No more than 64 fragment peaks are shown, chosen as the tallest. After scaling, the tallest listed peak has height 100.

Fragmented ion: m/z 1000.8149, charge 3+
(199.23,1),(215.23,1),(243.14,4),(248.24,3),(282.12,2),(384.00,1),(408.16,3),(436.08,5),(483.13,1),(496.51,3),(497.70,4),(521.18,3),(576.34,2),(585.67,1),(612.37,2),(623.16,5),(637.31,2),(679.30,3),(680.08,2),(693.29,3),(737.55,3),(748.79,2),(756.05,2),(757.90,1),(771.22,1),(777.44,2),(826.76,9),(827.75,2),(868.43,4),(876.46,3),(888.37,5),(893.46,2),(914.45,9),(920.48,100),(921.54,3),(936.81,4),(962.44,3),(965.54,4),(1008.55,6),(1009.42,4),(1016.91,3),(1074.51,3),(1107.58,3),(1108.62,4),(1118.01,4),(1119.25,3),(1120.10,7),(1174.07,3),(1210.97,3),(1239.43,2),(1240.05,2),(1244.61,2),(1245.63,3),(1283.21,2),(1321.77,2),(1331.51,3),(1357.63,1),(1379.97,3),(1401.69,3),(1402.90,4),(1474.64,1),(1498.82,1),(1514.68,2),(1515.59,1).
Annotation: 248.24: y_2 +TK, 408.16: y_3 +C(+57.02), 521.18: y_4 +I, 893.46: y_8, 1008.55: y_9 +D, 1107.58: y_10 +V, 1244.61: y_11 +H, 1210.97: y_21^2, 826.76: y_22^3 +G, 1331.51: y_24^2 +PS, 1379.97: y_25^2 +P, 920.48: y_25^3, 243.14: b_2 +IE, 876.46: y_8-17, 1108.62: y_20-18^2, 914.45: y_25-18^3, 1174.07: b_22-18^2, 1009.42: y_9 iso1
Peptide: IEPPSGWSFEPTTVDLHVDGVTDIC(+57.02)TK
Probability: 99%
Lower-ranked matches: n/a
Mods: carbamidomethylation on C25; Precursor error: +0.2 ppm; Intensity explained: 58%; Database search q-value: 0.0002; Protein: BOS complex subunit NOMO1 (nomo, X1WEJ6); Protein positions: 83-109; Taxon: Danio rerio; Observed mass: 2999.423 Da

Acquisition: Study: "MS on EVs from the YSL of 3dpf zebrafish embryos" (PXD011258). The specimen is from Danio rerio. The sample: material: extracellular vesicles. Peptides were produced with trypsin as the protease. MS2 spectra: HCD, acquired on LTQ Orbitrap. Low-resolution MS/MS; allow 0.5 m/z on fragment masses.